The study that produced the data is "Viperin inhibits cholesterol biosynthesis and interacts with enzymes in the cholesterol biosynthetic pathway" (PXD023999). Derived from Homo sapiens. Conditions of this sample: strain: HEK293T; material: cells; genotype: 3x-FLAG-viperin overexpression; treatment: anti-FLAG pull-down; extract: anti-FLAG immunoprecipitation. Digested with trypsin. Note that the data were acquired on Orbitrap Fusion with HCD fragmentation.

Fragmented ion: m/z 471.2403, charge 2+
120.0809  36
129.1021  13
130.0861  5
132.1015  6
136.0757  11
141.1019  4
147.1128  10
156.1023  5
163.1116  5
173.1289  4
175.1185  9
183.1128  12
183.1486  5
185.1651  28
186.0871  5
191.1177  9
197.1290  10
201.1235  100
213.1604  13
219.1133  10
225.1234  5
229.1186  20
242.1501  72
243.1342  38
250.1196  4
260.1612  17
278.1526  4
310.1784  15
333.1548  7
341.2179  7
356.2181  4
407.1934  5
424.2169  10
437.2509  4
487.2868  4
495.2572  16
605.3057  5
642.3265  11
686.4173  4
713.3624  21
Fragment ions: 201.1235 = a2+, 120.0809 = imm(F), 713.3624 = y6+, 229.1186 = b2+, 495.2572 = y4+, 310.1784 = y2+, 129.1021 = y1-H2O+, 642.3265 = y5+, 136.0757 = imm(Y), 424.2169 = y3+, 147.1128 = y1+, 219.1133 = internal-AF, 191.1177 = internal-AF-CO, 333.1548 = internal-FAN, 130.0861 = y1-NH3+, 186.0871 = internal-AN, 407.1934 = y3-NH3+
ID: DLAFANYK
Match probability: 99%
Modified residues: none
Chemical formula: C44H64N10O13
Matched intensity: 53%
Backbone bonds with an ion: 6 of 7
Source protein: Conserved oligomeric Golgi complex subunit 8 (COG8, Q96MW5)
Species: Homo sapiens
Stretches of unproven order: D1-L2